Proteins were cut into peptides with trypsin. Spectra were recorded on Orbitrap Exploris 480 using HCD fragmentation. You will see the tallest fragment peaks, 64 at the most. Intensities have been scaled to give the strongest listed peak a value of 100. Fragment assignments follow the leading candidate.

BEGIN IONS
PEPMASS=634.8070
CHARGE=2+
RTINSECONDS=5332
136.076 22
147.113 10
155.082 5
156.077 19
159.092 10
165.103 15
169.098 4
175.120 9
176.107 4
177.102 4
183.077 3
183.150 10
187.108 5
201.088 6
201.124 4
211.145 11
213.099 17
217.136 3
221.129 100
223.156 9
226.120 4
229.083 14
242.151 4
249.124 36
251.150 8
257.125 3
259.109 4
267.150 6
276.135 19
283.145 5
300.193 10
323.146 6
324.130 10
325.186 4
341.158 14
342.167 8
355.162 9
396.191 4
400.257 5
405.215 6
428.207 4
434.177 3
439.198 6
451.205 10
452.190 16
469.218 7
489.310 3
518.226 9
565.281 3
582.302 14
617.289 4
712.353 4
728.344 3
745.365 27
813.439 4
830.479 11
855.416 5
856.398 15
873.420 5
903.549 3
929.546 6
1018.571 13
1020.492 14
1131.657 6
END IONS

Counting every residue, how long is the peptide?
The peptide has 10 residues.

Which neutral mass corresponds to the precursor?
1267.599 Da, where the mass equals 2 times (m/z − 1.00728).

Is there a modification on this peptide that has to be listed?
No modification to report.

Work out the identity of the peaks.
136.076 Y immonium, 156.077 y1, 213.099 y2, 221.129 a2, 242.151 int. LQ, 249.124 b2, 257.125 int. QQ, 276.135 int. FQ, 323.146 y3-H2O, 324.130 y3-NH3, 341.158 y3, 396.191 b3, 405.215 int. QYL, 439.198 int. FQY, 451.205 y4-H2O, 452.190 y4-NH3, 469.218 y4, 582.302 y5, 728.344 y6-NH3, 745.365 y6, 856.398 y7-NH3, 873.420 y7, 1020.492 y8

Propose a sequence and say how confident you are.
TFFQYLQQGH
Reliability: almost certain, 99%

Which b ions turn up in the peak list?
b2 and b3.

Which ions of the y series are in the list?
y1, y2, y3, y4, y5, y6, y7 and y8.

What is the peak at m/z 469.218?
The m/z 469.218 peak is y4, meaning the last 4 residues (QQGH), charge 1+.

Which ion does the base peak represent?
The ion observed at m/z 221.129 is a2. It represents the first 2 residues (TF), charge 1+, minus CO.